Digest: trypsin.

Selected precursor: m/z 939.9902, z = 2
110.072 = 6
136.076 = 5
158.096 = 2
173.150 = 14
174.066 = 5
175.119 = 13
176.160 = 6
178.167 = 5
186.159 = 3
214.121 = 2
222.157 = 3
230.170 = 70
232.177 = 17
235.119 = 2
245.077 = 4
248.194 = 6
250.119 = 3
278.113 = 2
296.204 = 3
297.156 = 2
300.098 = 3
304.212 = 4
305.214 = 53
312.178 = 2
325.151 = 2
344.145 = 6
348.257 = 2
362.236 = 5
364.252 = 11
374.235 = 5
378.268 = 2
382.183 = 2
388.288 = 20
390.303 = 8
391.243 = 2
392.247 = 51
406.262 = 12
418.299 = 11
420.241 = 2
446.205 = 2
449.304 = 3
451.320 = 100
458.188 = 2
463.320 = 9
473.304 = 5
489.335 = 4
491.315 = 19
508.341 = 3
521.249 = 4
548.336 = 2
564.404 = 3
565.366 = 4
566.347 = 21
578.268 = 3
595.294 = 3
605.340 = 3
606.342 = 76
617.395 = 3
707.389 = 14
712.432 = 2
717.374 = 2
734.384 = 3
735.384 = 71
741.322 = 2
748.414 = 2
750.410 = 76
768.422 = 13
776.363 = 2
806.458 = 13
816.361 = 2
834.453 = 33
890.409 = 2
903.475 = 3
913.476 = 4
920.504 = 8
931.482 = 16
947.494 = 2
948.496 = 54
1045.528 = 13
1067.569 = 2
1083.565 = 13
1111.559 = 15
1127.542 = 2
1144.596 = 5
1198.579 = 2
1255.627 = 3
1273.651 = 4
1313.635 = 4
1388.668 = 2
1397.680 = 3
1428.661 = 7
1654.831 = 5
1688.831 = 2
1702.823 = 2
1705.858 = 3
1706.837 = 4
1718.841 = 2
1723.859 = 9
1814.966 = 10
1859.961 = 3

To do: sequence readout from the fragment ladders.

The precursor at m/z 939.9902 with charge 2+ has a neutral mass of 1877.966 Da.

y series (read from the C-terminus; start 19.018, water plus a proton):
y1 451.320: +432.302 = K(+304.21)
y2 566.347: +115.027 = D
y? 768.422: +202.075 = a gap, perhaps A + M, or D + S
y? 931.482: +163.060 = Y
y? 1045.528: +114.046 = N
y? 1144.596: +99.068 = V
y? 1388.668: +244.072 = a gap, perhaps D + E, or M(+15.99) + P
From the final y ion to the full peptide (MH+): 490.31 = a gap, perhaps W, or S + V, after taking off the terminal +304.21

The b series goes from the N-terminus, and its starting value is a proton (1.007):
b1 392.247: +391.240 = S with the terminal +304.21
b2 491.315: +99.068 = V
b3 606.342: +115.027 = D
b4 735.384: +129.042 = E
b5 834.453: +99.069 = V
b6 948.496: +114.043 = N
b7 1111.559: +163.063 = Y
b? 1313.635: +202.076 = a gap, perhaps A + M, or D + S, or T + T
b? 1428.661: +115.026 = D
What is left from the last b ion to MH+ less water: 432.30 = K(+304.21)

Putting the steps together: [TMTpro]-SVDEVNY(202.076 Da)DK[TMTpro]. This is not a full sequence.

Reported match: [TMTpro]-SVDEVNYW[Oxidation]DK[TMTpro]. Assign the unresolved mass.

- W[Oxidation]: calculated 202.074, observed 202.076
Whole peptide: calculated 1877.966 Da, measured 1877.966.

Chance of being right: 90%
Peaks accounted for: 136.076 = imm. Y | 214.121 = int. VN | 245.077 = int. DE | 250.119 = int. NY-CO | 278.113 = int. NY | 305.214 = tag ion | 344.145 = int. VDE | 364.252 = a1 | 392.247 = b1 | 451.320 = y1 | 458.188 = int. DEVN | 463.320 = a2 | 473.304 = b2-H2O | 491.315 = b2 | 548.336 = y2-H2O | 566.347 = y2 | 606.342 = b3 | 707.389 = a4 | 717.374 = b4-H2O | 735.384 = b4 | 750.410 = y3-H2O | 768.422 = y3 | 806.458 = a5 | 834.453 = b5 | 913.476 = y4-H2O | 920.504 = a6 | 931.482 = y4 | 948.496 = b6 | 1045.528 = y5 | 1083.565 = a7 | 1111.559 = b7 | 1144.596 = y6 | 1255.627 = y7-H2O | 1313.635 = b8 | 1388.668 = y8 | 1428.661 = b9